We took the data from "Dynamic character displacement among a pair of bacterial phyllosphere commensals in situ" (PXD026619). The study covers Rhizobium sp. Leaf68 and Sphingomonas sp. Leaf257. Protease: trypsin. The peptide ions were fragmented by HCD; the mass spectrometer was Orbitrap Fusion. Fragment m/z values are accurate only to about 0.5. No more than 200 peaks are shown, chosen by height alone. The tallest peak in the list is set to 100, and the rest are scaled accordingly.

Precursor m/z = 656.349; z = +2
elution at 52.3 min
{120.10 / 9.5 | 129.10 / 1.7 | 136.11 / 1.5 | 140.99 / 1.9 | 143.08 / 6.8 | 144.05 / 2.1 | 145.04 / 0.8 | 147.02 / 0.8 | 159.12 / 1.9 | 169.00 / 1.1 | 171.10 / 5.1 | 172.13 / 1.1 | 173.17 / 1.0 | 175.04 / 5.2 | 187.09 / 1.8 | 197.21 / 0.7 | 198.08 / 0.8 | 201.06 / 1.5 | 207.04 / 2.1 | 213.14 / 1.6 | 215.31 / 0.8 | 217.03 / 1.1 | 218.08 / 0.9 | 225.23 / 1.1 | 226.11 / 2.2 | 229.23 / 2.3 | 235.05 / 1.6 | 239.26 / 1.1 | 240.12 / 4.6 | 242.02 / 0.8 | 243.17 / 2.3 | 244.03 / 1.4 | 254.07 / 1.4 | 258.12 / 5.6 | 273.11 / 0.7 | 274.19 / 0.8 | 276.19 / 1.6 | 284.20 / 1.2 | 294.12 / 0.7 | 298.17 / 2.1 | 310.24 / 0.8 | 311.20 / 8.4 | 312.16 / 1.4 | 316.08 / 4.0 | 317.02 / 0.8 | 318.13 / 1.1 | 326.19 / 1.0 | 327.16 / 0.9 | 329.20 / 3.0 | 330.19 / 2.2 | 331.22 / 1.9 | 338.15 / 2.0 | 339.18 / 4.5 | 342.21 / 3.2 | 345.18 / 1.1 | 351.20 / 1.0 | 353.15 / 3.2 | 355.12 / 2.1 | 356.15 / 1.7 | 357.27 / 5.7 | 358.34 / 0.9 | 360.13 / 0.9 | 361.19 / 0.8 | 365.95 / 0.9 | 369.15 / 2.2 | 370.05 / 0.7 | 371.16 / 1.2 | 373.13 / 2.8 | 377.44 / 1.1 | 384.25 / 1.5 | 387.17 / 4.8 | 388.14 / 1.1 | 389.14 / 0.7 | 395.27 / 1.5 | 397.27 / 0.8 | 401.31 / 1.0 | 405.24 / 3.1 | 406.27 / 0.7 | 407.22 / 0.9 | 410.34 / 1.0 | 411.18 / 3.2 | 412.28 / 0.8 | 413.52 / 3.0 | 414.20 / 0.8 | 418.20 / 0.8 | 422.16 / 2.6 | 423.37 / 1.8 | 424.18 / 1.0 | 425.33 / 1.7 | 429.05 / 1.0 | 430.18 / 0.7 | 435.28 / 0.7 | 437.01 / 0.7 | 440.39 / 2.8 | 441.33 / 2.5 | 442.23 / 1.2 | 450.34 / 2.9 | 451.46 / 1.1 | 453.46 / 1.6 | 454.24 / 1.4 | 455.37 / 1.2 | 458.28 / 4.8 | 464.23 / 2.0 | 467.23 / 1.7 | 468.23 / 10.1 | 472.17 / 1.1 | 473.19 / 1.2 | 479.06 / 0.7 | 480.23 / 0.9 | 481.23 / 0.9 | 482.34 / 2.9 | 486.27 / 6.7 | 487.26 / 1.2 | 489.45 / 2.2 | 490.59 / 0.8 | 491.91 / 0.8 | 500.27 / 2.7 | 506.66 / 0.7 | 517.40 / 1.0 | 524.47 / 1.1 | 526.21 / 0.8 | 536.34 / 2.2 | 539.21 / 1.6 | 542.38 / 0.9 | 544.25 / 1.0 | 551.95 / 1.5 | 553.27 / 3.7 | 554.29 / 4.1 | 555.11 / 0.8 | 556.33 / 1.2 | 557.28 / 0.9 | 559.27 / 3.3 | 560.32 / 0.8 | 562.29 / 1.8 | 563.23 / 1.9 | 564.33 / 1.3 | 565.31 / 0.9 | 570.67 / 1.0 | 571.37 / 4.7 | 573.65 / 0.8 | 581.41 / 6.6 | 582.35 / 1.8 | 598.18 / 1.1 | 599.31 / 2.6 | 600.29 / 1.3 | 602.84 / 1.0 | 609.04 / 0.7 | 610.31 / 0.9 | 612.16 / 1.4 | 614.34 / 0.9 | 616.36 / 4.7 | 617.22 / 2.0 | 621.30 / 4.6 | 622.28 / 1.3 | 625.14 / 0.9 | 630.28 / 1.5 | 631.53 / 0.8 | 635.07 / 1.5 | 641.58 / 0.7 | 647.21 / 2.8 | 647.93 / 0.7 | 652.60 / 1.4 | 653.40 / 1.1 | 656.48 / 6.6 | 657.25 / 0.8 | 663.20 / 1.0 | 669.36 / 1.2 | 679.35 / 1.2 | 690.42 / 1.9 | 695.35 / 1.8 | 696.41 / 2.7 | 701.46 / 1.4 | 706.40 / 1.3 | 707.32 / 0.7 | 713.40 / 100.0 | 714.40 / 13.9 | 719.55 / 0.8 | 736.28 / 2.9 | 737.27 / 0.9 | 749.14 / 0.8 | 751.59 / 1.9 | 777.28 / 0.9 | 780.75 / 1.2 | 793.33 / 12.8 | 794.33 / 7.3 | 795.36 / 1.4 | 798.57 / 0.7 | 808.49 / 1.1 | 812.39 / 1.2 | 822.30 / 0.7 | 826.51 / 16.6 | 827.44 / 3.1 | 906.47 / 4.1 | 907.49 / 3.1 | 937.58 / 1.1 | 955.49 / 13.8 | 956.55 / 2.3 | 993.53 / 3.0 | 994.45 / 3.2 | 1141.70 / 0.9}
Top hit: LGSVELPGPTGER
ID confidence: 98%
Also possible: none
Calculated mass: 1310.6830 Da
Explained intensity: 44%
Bonds covered: 8 of 12
Precursor neutral mass: 1310.683 Da
Labelled peaks: {"143.08": "a2", "171.10": "b2", "175.04": "y1", "240.12": "b3-H2O", "258.12": "b3", "329.20": "a4", "339.18": "b4-H2O", "357.27": "b4", "358.34": "b4 13C", "458.28": "a5", "468.23": "b5-H2O", "486.27": "b5", "487.26": "b5 13C", "559.27": "y5", "560.32": "y5 13C", "581.41": "b6-H2O", "582.35": "b6-H2O 13C", "616.36": "y6", "617.22": "y6 13C", "696.41": "b7", "713.40": "y7", "714.40": "y7 13C", "826.51": "y8", "827.44": "y8 13C", "955.49": "y9", "956.55": "y9 13C"}